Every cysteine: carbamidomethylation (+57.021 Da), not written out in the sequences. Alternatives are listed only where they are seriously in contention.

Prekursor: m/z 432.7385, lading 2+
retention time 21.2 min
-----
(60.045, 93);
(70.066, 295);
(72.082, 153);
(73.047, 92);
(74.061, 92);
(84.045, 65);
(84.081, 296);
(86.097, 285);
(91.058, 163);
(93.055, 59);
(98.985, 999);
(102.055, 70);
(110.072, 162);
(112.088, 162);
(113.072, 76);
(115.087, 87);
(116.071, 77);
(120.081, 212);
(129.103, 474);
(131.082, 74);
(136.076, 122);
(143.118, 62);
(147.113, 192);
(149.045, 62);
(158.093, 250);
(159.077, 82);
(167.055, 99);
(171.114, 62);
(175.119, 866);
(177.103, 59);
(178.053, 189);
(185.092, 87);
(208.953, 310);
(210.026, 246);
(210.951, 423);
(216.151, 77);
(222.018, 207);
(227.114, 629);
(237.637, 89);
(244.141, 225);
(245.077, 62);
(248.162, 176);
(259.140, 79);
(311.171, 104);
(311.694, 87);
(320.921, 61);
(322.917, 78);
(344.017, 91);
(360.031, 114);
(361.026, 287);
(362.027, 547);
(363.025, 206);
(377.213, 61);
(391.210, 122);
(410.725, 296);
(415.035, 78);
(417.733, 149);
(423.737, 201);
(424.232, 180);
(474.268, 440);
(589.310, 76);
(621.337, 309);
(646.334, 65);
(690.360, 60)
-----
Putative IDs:
1) SRFPTTR, 0.95
Theoretical neutral mass: 863.4613 Da
Error: +1.3 ppm
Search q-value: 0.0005
Taxon: Ectocarpus siliculosus
Precursor neutral mass: 863.462 Da
Cleavage: one end was not made by the enzyme
Residues the ladder does not order: S1-R2
Fragment ions: a1 (60.045) | imm. P (70.066) | imm. T (74.061) | imm. R-NH3 (112.088) | imm. F (120.081) | y1-NH3 (158.093) | y1 (175.119) | b2-NH3 (227.114) | y4²⁺ (237.637) | b2 (244.141) | y2-NH3 (259.140) | y5²⁺ (311.171) | y3 (377.213) | b3 (391.210) | parent-H2O²⁺ (423.737) | y4 (474.268) | b5 (589.310) | y5 (621.337) | b6 (690.360)

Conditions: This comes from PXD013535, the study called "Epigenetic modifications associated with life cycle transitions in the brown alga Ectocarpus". Sample source (organism): Ectocarpus siliculosus. The sample: strain: Ec32; material: histones from isolated nuclei; extract: acid-extracted histones, SDS-PAGE gel band, protease digest. The proteins had been digested by trypsin. Instrument: Q Exactive HF-X, HCD.